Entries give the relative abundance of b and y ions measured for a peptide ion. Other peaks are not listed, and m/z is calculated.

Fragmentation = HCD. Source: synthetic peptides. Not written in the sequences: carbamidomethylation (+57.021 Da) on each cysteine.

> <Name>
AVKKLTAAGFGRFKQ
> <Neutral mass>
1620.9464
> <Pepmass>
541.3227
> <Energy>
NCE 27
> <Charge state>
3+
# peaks
* 147.08=100 = y1+
* 171.11=27 = b2+
* 275.17=4 = y2+
* 299.21=5 = b3+
* 318.18=2 = y5++
* 356.74=4 = b7++
* 391.72=15 = y6++
* 392.26=7 = b8++
* 420.23=23 = y7++
* 422.24=2 = y3+
* 427.30=9 = b4+
* 455.75=17 = y8++
* 491.27=9 = y9++
* 494.30=7 = b10++
* 540.39=13 = b5+
* 541.79=91 = y10++
* 598.33=48 = y11++
* 600.86=4 = b12++
* 635.36=32 = y5+
* 641.43=7 = b6+
* 662.38=85 = y12++
* 674.40=5 = b13++
* 712.47=9 = b7+
* 726.43=77 = y13++
* 738.45=70 = b14++
* 775.96=3 = y14++
* 782.43=14 = y6+
* 839.45=35 = y7+
* 910.49=13 = y8+
* 981.53=4 = y9+
* 1082.57=3 = y10+
* 1195.66=3 = y11+
END

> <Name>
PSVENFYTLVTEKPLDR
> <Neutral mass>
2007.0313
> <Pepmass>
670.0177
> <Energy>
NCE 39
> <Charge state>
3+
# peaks
* 175.12=83 = y1+
* 185.09=47 = b2+
* 250.65=2 = y4++
* 284.16=11 = b3+
* 290.15=5 = y2+
* 314.69=4 = y5++
* 403.23=5 = y3+
* 413.20=23 = b4+
* 429.74=7 = y7++
* 479.27=5 = y8++
* 500.28=100 = y4+
* 527.25=17 = b5+
* 535.81=2 = y9++
* 586.34=5 = y10++
* 628.38=63 = y5+
* 667.87=4 = y11++
* 674.31=23 = b6+
* 741.40=3 = y12++
* 757.42=30 = y6+
* 798.43=2 = y13++
* 837.38=5 = b7+
* 858.47=91 = y7+
* 938.43=4 = b8+
* 957.54=58 = y8+
* 1070.62=26 = y9+
* 1171.67=33 = y10+
* 1334.73=18 = y11+
END

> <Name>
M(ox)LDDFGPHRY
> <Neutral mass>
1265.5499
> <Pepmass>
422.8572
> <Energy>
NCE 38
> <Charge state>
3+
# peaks
* 182.08=63 = y1+
* 238.12=16 = y3++
* 261.13=2 = b2+
* 286.65=51 = y4++
* 315.16=38 = y5++
* 338.18=39 = y2+
* 376.15=3 = b3+
* 388.70=19 = y6++
* 475.24=92 = y3+
* 491.18=3 = b4+
* 503.72=3 = y8++
* 572.29=83 = y4+
* 629.32=100 = y5+
* 776.38=27 = y6+
* 891.41=8 = y7+
* 1006.44=5 = y8+
END

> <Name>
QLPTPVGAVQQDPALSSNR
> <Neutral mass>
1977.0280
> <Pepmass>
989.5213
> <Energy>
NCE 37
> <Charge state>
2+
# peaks
* 175.12=6 = y1+
* 242.15=7 = b2+
* 289.16=2 = y2+
* 339.20=3 = b3+
* 376.19=4 = y3+
* 463.23=10 = y4+
* 576.31=4 = y5+
* 647.35=1 = y6+
* 744.40=100 = y7+
* 769.90=5 = y15++
* 859.43=7 = y8+
* 987.49=8 = y9+
* 1115.54=14 = y10+
* 1214.61=10 = y11+
* 1285.65=4 = y12+
* 1342.67=15 = y13+
* 1441.74=2 = y14+
* 1538.79=11 = y15+
* 1639.84=1 = y16+
* 1736.89=4 = y17+
END

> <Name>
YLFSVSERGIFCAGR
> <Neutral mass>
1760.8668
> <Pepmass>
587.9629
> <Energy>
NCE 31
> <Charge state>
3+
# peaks
* 175.12=1 = y1+
* 277.15=12 = b2+
* 468.75=2 = y8++
* 533.27=1 = y9++
* 576.78=9 = y10++
* 610.28=2 = y5+
* 626.32=9 = y11++
* 669.83=30 = y12++
* 743.37=100 = y13++
* 780.38=1 = y7+
* 799.91=12 = y14++
END